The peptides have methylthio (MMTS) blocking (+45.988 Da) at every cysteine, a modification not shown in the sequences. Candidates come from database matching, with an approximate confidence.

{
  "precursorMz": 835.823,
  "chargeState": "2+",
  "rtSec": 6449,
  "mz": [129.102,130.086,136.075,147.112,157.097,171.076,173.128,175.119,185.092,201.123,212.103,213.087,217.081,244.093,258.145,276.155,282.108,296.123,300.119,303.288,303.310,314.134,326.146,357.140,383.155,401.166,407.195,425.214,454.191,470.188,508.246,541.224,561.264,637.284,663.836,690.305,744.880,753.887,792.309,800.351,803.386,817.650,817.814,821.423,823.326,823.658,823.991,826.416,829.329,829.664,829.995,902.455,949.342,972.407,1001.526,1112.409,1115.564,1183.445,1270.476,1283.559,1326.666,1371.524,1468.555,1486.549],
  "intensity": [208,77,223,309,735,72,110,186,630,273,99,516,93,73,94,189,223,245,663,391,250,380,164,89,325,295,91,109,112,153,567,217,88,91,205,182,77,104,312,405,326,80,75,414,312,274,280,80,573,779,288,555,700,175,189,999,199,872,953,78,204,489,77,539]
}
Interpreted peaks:
- y1, 147.112
- y2, 276.155
- y3, 407.195
- y4, 508.246
- y5, 637.284
- y6, 800.351
- y7, 949.342
- y8, 1112.409
- y9, 1183.445
- y10, 1270.476
- y11, 1371.524
- y12, 1486.549
- y13^2+, 792.309
- b2, 185.092
- b3, 300.119
- b4, 401.166
- y1-18, 129.102
- y1-17, 130.086
- y2-18, 258.145
- b3-18, 282.108
- b4-18, 383.155
- b5-18, 470.188
- b6-18, 541.224
- a2, 157.097
- int. PD, 213.087
- int. DT, 217.081
- int. PDT-18, 296.123
- int. PDT, 314.134
- imm(Y), 136.075
Likeliest peptide: SPDTSAYCYETMEK
Certainty: very high
Modifications: only the fixed ones; Elemental formula: C69H103N15O27S3; Calculated mass: 1669.6310 Da; Explained intensity: 61%; Backbone bonds with an ion: 13 of 13; Protein match: Microtubule-associated protein 1B (Map1b, P14873); Protein's organism: Mus musculus

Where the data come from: The sample comes from Mus musculus. Sample details: strain: TSGFP trophoblast stem cell line; material: trophoblast stem cells; genotype: Tbl1x-3xFlag overexpression; treatment: PD0325901; dose: 3 µM; extract: anti-FLAG co-immunoprecipitation of nuclear extract, on-bead digest; method: Q Exactive HF. Digested with trypsin. Fragmented using HCD.